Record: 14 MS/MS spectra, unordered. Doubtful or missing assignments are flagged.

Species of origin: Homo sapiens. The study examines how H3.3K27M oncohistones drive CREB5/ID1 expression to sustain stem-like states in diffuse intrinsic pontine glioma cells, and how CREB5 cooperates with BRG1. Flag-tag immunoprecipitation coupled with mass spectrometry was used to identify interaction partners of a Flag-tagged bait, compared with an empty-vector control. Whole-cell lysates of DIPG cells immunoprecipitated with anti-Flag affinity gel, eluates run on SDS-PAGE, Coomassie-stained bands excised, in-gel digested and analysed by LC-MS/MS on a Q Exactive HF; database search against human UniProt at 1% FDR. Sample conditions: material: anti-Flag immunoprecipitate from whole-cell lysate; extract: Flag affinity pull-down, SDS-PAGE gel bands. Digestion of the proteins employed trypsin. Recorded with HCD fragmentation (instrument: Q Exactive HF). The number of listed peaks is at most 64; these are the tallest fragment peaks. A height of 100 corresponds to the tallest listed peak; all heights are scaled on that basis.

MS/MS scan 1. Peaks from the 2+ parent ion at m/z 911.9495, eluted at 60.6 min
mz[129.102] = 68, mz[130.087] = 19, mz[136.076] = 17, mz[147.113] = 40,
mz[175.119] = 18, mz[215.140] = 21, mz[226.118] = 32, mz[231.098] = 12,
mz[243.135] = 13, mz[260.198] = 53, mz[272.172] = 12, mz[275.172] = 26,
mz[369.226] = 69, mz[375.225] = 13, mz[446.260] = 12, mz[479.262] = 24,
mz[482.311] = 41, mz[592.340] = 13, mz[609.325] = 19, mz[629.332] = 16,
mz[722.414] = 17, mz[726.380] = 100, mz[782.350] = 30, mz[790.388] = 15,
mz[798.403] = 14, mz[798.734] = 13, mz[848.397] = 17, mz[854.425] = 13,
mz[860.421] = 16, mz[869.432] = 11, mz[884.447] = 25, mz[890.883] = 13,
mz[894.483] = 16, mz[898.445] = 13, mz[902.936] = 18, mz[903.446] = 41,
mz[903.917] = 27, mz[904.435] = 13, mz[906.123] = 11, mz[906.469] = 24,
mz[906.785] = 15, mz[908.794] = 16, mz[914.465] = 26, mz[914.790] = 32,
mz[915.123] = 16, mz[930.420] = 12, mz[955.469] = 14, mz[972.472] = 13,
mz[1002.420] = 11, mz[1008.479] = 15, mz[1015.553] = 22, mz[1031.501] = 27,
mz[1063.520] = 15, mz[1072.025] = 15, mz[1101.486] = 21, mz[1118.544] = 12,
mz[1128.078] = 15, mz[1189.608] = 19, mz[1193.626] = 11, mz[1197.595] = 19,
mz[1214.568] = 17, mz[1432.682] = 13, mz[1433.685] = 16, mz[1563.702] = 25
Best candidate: DKFNEC[Propionamide]GHVLYADIK - leaning
Peak labels:
mz,ion
129.102,y1-H2O
260.198,y2
903.446,prec-NH3^2+
147.113,y1
226.118,b2-H2O
782.350,b13^2+
1563.702,b13
1015.553,y9
1101.486,b9
1189.608,y10
130.087,y1-NH3
609.325,y5
902.936,prec-H2O^2+
1214.568,b10
722.414,y6
136.076,imm Y
1433.685,y12 isotope
790.388,y13^2+
1432.682,y12
375.225,y3
854.425,y14^2+
446.260,y4
1002.420,b8

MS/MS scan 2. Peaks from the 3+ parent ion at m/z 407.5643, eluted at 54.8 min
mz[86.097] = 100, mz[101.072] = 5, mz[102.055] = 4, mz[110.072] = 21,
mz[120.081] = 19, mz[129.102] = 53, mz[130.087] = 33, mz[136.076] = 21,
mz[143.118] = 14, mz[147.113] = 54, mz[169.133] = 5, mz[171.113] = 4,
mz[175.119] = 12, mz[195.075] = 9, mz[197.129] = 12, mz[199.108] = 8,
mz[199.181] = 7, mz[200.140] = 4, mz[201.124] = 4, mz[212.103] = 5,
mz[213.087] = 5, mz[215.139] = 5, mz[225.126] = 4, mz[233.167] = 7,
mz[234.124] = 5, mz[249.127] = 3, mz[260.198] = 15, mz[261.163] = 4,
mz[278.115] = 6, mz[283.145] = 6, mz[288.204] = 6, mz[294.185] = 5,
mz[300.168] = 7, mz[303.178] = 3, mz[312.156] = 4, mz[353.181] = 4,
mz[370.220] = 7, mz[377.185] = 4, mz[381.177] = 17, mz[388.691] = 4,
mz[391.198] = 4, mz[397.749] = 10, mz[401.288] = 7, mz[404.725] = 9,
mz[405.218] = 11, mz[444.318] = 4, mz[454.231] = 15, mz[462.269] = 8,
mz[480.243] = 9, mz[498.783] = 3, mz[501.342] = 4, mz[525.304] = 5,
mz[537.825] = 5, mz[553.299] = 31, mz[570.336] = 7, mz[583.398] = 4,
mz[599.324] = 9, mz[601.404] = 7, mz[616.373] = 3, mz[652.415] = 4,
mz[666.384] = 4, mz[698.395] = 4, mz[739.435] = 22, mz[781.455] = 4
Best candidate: KYFEAHLAIK selected as M+1 - fairly confident
Bond coverage: 5 of 9 | Species: Homo sapiens | Residues the ladder does not order: K1-F3, A5-H6, L7-A8
Peak labels:
mz,ion
86.097,imm L/I
147.113,y1
129.102,y1-H2O
130.087,y1-NH3
136.076,imm Y
110.072,imm H
120.081,imm F
260.198,y2
781.455,y7
652.415,y6
102.055,imm E
444.318,y4
388.691,b6^2+

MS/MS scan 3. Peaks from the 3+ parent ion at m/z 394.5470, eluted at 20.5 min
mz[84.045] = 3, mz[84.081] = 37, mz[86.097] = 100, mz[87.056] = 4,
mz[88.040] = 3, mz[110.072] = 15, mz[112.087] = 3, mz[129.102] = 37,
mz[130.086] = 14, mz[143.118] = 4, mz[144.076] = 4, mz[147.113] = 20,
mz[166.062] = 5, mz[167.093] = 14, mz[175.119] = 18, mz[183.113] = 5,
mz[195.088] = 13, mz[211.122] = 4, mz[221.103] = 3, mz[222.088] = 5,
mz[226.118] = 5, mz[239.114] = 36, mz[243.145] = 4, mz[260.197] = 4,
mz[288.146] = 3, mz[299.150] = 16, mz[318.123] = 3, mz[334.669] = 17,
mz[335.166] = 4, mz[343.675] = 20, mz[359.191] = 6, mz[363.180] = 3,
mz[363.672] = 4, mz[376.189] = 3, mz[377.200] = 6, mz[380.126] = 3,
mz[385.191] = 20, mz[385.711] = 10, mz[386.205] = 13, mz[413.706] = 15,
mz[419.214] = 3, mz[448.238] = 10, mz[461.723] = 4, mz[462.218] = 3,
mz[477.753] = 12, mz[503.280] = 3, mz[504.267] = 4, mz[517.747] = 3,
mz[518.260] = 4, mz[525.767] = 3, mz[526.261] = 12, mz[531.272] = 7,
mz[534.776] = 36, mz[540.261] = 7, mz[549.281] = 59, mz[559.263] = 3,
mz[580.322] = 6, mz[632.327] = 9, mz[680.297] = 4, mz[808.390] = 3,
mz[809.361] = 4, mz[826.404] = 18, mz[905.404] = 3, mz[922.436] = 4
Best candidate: LNKH[Carbamidomethyl]EENLK - leaning
Peak labels:
mz,ion
86.097,imm L/I
84.081,imm K-NH3
129.102,y1-H2O
534.776,y8^2+
147.113,y1
826.404,y6
413.706,y6^2+
110.072,imm H
130.086,y1-NH3
526.261,y8-NH3^2+
477.753,y7^2+
632.327,y5
461.723,b7^2+
922.436,b7
518.260,b8^2+
87.056,imm N
260.197,y2
503.280,y4
808.390,b6
905.404,b7-NH3
84.045,imm E-H2O
525.767,y8-H2O^2+

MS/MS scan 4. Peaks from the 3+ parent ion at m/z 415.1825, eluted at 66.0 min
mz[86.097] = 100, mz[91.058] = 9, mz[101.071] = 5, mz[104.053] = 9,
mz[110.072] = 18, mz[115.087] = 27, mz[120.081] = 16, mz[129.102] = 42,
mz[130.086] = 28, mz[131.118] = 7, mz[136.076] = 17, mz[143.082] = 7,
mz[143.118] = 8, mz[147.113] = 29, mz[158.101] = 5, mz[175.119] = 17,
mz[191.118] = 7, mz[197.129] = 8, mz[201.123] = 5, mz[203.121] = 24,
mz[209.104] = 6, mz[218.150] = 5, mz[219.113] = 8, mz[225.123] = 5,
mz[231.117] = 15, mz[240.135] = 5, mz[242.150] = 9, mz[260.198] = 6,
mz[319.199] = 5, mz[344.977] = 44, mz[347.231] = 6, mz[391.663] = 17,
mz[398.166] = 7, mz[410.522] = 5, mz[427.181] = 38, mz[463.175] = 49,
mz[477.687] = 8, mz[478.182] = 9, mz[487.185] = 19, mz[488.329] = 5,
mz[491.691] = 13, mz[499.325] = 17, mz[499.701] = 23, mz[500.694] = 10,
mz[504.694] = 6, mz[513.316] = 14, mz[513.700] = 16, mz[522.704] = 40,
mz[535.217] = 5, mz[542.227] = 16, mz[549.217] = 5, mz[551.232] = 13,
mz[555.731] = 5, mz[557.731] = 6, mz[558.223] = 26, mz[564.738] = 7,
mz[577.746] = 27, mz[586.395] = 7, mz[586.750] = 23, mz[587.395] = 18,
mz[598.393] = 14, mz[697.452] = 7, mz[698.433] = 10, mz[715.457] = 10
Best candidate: AAYFGVYDTAK + a calcium ion in place of two protons (+37.947 Da) (site open) - fairly confident
Peak labels:
mz,ion
129.102,y1-H2O
147.113,y1
130.086,y1-NH3
577.746,y10-H2O^2+
115.087,a2
586.750,y10^2+
136.076,imm Y
542.227,y9-H2O^2+
120.081,imm F
551.232,y9^2+
143.082,b2
319.199,y3
218.150,y2
201.123,y2-NH3

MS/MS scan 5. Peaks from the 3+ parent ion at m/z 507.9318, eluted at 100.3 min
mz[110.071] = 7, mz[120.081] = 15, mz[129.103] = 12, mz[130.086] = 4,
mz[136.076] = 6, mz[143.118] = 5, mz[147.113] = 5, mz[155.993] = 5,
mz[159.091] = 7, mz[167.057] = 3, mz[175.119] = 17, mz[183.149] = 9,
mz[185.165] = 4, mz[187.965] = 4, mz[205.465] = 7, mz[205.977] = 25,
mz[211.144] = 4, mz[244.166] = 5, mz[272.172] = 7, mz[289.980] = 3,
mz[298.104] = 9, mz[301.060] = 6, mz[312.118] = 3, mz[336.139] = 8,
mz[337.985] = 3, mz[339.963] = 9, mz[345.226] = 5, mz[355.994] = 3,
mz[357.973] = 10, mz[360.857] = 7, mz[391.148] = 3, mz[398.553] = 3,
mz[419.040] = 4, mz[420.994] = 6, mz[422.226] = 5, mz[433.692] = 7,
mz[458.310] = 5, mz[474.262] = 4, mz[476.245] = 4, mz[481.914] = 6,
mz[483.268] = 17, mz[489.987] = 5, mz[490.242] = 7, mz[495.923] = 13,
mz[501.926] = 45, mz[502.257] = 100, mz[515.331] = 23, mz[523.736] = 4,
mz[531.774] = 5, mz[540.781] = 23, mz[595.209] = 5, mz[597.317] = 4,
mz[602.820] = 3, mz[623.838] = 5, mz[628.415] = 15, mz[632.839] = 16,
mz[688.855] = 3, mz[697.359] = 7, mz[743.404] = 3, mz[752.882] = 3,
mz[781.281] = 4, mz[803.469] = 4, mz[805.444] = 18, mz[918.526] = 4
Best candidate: QEAIDWLLGLAVR with a calcium ion in place of two protons (+37.947 Da); the site is not settled - fairly confident
Species: Homo sapiens
Peak labels:
mz,ion
502.257,prec-NH3^3+
501.926,prec-H2O^3+
540.781,y9^2+
515.331,y5
175.119,y1
632.839,y11^2+
628.415,y6
697.359,y12^2+
159.091,imm W
345.226,y3
531.774,y9-H2O^2+
623.838,y11-H2O^2+
458.310,y4
595.209,b5
781.281,b6
597.317,y10^2+
398.553,y10^3+
688.855,y12-NH3^2+
312.118,b3-NH3

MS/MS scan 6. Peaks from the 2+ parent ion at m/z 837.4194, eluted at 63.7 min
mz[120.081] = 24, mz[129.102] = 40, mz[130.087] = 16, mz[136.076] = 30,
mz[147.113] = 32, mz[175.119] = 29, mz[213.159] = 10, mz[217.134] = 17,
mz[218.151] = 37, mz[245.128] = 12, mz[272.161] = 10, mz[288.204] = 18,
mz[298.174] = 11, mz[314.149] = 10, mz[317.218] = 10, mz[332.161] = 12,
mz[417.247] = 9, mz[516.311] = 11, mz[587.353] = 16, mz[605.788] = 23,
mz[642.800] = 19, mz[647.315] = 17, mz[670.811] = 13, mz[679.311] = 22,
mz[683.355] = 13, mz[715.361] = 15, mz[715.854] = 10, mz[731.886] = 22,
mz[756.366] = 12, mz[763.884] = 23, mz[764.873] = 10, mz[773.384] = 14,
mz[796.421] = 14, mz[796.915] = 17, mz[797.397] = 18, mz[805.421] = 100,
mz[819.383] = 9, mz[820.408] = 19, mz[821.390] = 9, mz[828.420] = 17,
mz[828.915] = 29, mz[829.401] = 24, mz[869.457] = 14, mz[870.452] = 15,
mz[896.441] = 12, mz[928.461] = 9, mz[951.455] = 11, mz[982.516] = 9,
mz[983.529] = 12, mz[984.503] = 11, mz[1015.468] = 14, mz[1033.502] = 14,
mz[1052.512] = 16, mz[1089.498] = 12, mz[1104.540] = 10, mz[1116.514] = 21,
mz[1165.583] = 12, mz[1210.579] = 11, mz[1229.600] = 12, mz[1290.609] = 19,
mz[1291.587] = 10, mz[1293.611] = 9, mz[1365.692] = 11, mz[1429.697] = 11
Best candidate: FPSLLTH[Carbamidomethyl]NENM[Oxidation]VAK - leaning; or FPSLLTHNE[Carbamidomethyl]NM[Oxidation]VAK - doubtful
Too few site-determining ions to place the modification firmly.
Peak labels for the first candidate:
mz,ion
805.421,prec-CH4SO^2+
129.102,y1-H2O
218.151,y2
147.113,y1
828.915,prec-NH3^2+
120.081,imm F
763.884,y13^2+
605.788,b10^2+
731.886,y13-CH4SO^2+
679.311,b11^2+
1116.514,y9
828.420,prec-H2O^2+
217.134,a2
130.087,y1-NH3
1052.512,y9-CH4SO
715.361,y12^2+
1015.468,y8
683.355,y12-CH4SO^2+
670.811,b11-NH3^2+
332.161,b3
1229.600,y10
245.128,b2
1429.697,y12
298.174,internal PSL
1210.579,b10
317.218,y3
314.149,b3-H2O
821.390,y7

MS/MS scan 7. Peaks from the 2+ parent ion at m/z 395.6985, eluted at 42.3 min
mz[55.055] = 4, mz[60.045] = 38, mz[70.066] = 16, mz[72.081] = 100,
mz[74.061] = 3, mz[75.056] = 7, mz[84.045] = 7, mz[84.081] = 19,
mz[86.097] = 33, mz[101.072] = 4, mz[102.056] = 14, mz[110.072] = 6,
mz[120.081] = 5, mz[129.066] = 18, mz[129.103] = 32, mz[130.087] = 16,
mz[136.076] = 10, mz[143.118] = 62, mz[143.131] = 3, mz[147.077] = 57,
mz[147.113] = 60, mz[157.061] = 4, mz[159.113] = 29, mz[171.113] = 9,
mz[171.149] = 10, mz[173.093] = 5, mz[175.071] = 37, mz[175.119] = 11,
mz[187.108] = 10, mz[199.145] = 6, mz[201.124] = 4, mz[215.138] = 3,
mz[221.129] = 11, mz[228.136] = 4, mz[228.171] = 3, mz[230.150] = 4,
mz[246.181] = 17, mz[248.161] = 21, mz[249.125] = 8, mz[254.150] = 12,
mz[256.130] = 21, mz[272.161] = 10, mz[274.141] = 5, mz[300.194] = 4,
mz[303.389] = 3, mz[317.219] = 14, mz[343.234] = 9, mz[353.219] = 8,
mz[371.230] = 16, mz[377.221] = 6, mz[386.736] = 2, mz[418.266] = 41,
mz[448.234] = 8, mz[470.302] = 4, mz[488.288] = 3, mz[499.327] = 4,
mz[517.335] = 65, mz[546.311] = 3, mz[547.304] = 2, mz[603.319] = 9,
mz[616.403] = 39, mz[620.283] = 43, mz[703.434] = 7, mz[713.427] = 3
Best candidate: not identified

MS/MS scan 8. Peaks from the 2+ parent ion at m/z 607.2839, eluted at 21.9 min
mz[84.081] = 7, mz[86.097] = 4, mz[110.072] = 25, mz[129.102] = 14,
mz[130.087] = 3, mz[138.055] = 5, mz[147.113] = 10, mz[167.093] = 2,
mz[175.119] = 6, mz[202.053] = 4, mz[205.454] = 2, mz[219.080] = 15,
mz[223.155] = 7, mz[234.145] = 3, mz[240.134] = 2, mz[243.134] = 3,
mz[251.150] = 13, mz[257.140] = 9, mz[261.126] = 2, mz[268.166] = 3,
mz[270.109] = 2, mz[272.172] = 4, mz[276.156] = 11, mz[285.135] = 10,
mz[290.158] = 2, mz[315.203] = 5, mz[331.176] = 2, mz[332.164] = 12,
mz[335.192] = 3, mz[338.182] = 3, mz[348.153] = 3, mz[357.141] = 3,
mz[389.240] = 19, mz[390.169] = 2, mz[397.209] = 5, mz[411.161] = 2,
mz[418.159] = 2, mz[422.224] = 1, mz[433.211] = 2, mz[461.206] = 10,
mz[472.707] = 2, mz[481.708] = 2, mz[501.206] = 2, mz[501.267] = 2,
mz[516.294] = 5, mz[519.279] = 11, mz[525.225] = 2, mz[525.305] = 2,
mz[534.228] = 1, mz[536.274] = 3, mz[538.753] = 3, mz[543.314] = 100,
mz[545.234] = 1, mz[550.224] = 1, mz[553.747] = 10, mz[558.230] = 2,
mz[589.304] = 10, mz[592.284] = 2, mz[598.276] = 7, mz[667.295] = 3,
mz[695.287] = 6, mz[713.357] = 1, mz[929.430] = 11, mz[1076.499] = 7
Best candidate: HFSEH[Carbamidomethyl]PSTSK - leaning
Peak labels:
mz,ion
110.072,imm H
129.102,y1-H2O
929.430,y8
519.279,y5
285.135,b2
147.113,y1
257.140,a2
1076.499,y9
598.276,prec-H2O^2+
84.081,imm K-NH3
695.287,b5
234.145,y2
538.753,y9^2+
667.295,a5
130.087,y1-NH3
335.192,y3
501.267,y5-H2O
481.708,b8-H2O^2+
411.161,internal SEH[Carbamidomethyl]
525.225,b9-H2O^2+
558.230,internal FSEH[Carbamidomethyl]
501.206,b4
713.357,y6
534.228,b9^2+
422.224,y4

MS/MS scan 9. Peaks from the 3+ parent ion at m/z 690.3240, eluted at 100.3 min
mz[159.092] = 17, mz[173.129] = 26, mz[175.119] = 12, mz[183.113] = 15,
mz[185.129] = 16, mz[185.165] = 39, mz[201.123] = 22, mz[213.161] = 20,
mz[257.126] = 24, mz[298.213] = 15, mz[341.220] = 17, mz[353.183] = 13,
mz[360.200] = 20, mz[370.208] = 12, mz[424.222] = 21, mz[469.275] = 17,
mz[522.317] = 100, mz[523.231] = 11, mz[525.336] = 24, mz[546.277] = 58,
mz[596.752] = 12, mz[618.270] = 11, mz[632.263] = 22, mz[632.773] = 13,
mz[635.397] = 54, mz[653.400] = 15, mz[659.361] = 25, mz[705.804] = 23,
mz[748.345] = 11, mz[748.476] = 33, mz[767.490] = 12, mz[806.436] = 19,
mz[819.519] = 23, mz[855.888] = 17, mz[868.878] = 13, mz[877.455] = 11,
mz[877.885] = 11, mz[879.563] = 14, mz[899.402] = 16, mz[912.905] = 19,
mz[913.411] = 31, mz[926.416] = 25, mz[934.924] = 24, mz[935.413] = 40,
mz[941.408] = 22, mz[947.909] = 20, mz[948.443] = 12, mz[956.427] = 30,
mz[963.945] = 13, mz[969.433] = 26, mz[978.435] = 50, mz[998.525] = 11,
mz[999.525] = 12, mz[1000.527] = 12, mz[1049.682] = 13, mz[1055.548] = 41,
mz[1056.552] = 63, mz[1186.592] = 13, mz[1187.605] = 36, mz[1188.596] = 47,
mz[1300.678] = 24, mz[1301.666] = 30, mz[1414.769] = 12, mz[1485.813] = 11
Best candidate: LSASSLTMESFAFLWAGGR with a calcium ion in place of two protons (+37.947 Da); the site is not settled - fairly confident
Species: Homo sapiens
Peak labels:
mz,ion
546.277,y5
978.435,y18^2+
173.129,a2
969.433,y18-H2O^2+
659.361,y6
926.416,y17-NH3^2+
934.924,y17^2+
201.123,b2
360.200,y4
806.436,y7
159.092,imm W
855.888,y15^2+
899.402,y16^2+
183.113,b2-H2O
175.119,y1

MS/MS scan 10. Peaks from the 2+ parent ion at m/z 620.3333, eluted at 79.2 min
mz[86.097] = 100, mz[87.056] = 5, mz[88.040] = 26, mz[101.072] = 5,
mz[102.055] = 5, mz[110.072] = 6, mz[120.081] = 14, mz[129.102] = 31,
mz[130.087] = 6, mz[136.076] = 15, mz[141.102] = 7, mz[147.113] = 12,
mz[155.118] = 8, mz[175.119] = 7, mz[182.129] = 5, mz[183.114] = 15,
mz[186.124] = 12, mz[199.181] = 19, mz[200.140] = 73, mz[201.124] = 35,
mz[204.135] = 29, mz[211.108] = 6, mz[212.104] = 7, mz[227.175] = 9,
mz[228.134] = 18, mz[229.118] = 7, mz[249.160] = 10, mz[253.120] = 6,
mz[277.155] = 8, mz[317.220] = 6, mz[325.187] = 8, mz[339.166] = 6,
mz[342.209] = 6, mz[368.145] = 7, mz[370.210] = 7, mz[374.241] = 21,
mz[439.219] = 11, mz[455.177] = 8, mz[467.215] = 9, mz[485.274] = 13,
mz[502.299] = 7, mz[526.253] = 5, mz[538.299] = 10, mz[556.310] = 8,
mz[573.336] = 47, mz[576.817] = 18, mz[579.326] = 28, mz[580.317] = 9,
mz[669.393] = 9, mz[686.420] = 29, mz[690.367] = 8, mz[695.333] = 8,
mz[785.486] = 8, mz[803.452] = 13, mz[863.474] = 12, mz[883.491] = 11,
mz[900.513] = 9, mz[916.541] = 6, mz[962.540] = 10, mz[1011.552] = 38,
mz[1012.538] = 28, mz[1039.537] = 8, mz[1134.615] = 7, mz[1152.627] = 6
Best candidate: not identified

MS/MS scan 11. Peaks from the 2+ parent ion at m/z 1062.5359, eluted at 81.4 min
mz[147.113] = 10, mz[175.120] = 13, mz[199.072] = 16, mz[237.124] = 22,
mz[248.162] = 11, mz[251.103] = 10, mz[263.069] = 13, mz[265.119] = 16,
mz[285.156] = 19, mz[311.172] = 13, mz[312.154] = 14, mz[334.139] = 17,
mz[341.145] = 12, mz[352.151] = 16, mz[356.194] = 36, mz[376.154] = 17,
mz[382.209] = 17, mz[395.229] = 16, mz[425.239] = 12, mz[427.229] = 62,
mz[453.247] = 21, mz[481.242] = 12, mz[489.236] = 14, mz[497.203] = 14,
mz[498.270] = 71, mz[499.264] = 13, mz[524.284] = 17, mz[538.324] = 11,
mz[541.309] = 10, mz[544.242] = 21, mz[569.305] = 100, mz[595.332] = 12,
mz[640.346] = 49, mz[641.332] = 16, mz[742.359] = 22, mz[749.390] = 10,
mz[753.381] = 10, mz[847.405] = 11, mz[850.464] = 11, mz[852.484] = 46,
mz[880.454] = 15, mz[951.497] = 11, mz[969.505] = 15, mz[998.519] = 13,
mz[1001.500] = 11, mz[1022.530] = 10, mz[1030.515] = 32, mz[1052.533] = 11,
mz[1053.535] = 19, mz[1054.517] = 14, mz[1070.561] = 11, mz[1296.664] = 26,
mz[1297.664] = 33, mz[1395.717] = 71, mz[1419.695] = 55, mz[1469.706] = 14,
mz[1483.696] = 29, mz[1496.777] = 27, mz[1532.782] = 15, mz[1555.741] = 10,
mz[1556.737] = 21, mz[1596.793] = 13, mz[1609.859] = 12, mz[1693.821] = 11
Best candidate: TYSYLTPDLW[Dioxidation]KETVFTK - fairly confident
Bond coverage: 10 of 16 | Species: Homo sapiens | Residues the ladder does not order: T1-Y2, P7-L9, K11-V14
Peak labels:
mz,ion
1395.717,y11
852.484,y7
1496.777,y12
237.124,a2
544.242,internal PDLW[Dioxidation]
1053.535,prec-H2O^2+
334.139,b3-H2O
265.119,b2
395.229,y3
352.151,b3
497.203,b4-H2O
1054.517,b9
1609.859,y13
1052.533,y8-H2O
1070.561,y8
248.162,y2
147.113,y1

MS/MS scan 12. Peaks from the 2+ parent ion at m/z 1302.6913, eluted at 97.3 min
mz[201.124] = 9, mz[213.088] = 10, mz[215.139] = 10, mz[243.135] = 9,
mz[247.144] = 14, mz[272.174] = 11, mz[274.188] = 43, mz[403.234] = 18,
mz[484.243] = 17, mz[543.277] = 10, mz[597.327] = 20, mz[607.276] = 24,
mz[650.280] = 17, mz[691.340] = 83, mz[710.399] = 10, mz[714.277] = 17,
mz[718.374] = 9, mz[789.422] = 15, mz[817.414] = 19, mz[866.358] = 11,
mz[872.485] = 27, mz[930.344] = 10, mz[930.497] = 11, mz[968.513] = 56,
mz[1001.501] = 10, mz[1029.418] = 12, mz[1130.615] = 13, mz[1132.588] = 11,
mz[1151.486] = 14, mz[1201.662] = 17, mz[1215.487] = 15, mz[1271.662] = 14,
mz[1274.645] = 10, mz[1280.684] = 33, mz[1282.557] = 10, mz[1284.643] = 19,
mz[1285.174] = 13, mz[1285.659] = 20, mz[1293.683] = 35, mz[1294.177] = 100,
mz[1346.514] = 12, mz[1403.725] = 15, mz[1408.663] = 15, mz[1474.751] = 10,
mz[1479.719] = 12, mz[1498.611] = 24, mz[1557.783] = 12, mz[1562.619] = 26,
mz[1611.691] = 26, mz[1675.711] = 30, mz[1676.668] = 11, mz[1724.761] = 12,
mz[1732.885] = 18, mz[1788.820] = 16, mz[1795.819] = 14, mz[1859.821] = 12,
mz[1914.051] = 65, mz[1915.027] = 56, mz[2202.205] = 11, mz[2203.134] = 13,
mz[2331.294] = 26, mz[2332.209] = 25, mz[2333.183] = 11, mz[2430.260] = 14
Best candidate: INNVIDNLIVAPGTFEVQIEEVR, carrying a sodium ion in place of a proton (+21.982 Da) at an undetermined site - doubtful
Peak labels:
mz,ion
1294.177,prec-NH3^2+
691.340,b6
1914.051,y17
274.188,y2
1293.683,prec-H2O^2+
1280.684,b12-H2O
872.485,y7
1732.885,b16
403.234,y3
1201.662,b11
1403.725,y12
2430.260,b22
1130.615,b10
1474.751,y13

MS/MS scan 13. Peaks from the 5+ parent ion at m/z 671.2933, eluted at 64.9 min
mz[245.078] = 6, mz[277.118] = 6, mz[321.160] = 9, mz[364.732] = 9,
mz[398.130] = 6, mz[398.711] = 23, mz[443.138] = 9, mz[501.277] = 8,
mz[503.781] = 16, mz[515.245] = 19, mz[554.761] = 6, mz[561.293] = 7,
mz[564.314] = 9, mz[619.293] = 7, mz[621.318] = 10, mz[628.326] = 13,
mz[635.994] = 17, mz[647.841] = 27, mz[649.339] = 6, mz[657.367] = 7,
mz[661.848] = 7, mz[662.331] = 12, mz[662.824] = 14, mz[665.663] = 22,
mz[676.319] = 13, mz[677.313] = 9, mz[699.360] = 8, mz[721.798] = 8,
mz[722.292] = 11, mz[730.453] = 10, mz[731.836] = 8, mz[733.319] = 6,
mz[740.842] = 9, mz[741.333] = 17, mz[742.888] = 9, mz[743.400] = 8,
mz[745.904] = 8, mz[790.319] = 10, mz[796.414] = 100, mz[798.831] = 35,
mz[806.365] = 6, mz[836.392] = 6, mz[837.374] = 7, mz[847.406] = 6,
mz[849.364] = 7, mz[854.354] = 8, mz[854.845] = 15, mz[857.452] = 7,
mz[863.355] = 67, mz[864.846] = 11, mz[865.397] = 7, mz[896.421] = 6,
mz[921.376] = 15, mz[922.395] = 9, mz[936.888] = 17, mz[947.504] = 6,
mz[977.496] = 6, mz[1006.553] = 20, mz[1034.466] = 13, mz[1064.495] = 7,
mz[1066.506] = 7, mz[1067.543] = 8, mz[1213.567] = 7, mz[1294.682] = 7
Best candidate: GPPQQHGHHNEFDDEFEDDDPLPAIGHC[Propionamide]K - doubtful
Peak labels:
mz,ion
796.414,y7
863.355,b15^2+
798.831,b14^2+
398.711,y7^2+
1006.553,y9
515.245,y4
936.888,b16^2+
503.781,y9^2+
854.845,b15-NH3^2+
676.319,y12^2+
628.326,y5
790.319,b14-NH3^2+
443.138,internal DDDP
740.842,y13^2+
321.160,y2
854.354,b15-H2O^2+
731.836,y13-H2O^2+
699.360,y6
561.293,y10^2+
277.118,internal EF
245.078,internal DE

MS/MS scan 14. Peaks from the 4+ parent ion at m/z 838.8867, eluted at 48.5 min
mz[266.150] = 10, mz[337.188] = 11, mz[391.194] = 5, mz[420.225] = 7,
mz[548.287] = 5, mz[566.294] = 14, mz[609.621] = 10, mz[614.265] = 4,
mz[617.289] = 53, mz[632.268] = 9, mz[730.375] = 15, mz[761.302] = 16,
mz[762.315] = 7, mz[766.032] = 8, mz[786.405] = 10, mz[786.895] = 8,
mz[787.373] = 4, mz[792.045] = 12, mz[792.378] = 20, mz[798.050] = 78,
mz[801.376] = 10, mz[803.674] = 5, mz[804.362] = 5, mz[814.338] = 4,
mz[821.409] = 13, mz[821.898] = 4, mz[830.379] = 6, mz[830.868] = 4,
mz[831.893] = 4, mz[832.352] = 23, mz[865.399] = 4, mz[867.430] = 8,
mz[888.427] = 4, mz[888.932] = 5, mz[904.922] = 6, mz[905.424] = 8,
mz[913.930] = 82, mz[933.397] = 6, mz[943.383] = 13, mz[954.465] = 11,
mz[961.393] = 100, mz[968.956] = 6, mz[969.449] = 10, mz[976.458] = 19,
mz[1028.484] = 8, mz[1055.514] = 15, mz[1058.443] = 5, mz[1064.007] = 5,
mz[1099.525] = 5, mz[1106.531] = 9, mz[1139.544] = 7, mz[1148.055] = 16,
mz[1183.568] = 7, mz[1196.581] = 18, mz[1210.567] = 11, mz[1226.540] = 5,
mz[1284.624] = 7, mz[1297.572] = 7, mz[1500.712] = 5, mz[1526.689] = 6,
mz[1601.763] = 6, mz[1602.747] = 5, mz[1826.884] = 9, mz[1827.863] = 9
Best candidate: K[Methyl]C[Carbamidomethyl]EAEEAEPPAATQPQTSETQTSHLPESER - doubtful; or KC[Carbamidomethyl]EAE[Methyl]EAEPPAATQPQTSETQTSHLPESER - doubtful; or KC[Carbamidomethyl]E[Methyl]AEEAEPPAATQPQTSETQTSHLPESER - doubtful
Too few site-determining ions to place the modification firmly.
Species: Homo sapiens
Peak labels for the first candidate:
mz,ion
961.393,b8
913.930,y16^2+
798.050,y22^3+
617.289,y5
832.352,b7
792.378,y14-H2O^2+
1196.581,y22^2+
1148.055,y21^2+
761.302,b6
730.375,y6
1055.514,y9
566.294,internal PPAATQ
943.383,b8-H2O
954.465,y8
337.188,internal PPAA
801.376,y14^2+
609.621,y16^3+
266.150,internal PPA
969.449,y17-NH3^2+
1826.884,y16
632.268,b5
905.424,y16-NH3^2+
1028.484,y18^2+
867.430,y7
1284.624,y11
1297.572,b12
1139.544,y21-NH3^2+
1183.568,y10
933.397,a8
904.922,y16-H2O^2+
1601.763,y14
1526.689,b14
968.956,y17-H2O^2+
1058.443,b9
391.194,y3
1226.540,b11
1064.007,y19^2+
804.362,a7
1500.712,y13
1099.525,y20^2+
865.399,y15^2+
614.265,b5-H2O
814.338,b7-H2O